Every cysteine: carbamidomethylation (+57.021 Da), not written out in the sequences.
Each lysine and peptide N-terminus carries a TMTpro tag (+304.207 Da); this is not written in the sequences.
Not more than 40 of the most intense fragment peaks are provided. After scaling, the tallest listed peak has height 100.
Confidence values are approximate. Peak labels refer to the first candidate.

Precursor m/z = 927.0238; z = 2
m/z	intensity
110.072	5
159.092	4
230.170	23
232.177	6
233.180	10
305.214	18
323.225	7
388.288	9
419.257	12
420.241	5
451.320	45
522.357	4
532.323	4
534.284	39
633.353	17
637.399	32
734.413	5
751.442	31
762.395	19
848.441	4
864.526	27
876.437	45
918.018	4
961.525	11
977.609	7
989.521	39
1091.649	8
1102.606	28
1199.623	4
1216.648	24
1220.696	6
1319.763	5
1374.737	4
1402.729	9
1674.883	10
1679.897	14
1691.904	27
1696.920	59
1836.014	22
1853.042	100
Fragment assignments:
y1 +K: 451.320
y2 +W: 637.399
y3 +N: 751.442
y4 +L: 864.526
y5 +I: 977.609
y6 +N: 1091.649
y7 +E: 1220.696
y8 +V: 1319.763
b1 +N: 419.257
b2 +D: 534.284
b3 +V: 633.353
b4 +E: 762.395
b5 +N: 876.437
b6 +I: 989.521
b7 +L: 1102.606
b8 +N: 1216.648
b9 +W: 1402.729
y3-NH3: 734.413
b8-NH3: 1199.623
a5: 848.441
a6: 961.525
a9: 1374.737
precursor-H2O(2+): 918.018
precursor: 1853.042
immonium W: 159.092
whole tag: 305.214
Best candidate: NDVENILNWK
Probability: 0.99
Chemical formula: C71[13C]14H135N17[15N]4O24
Calculated mass: 1852.0340 Da
Precursor error: -0.5 ppm
Explained intensity: 73%
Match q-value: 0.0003
From protein: Cytoplasmic aconitate hydratase (LOC103055484, A0A9F5J0C0)
Protein positions: 58-67
Protein's organism: Python bivittatus
Residues the ladder does not order: none

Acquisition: The sample was sourced from Python bivittatus. The sample: material: heart ventricle tissue; mixed: pooled feeding timepoints (TMT multiplex). The proteins had been digested by trypsin. MS used: Q Exactive HF-X. Peaks come from MaxQuant's processed lists, in which most multiply charged fragments are given as 1+.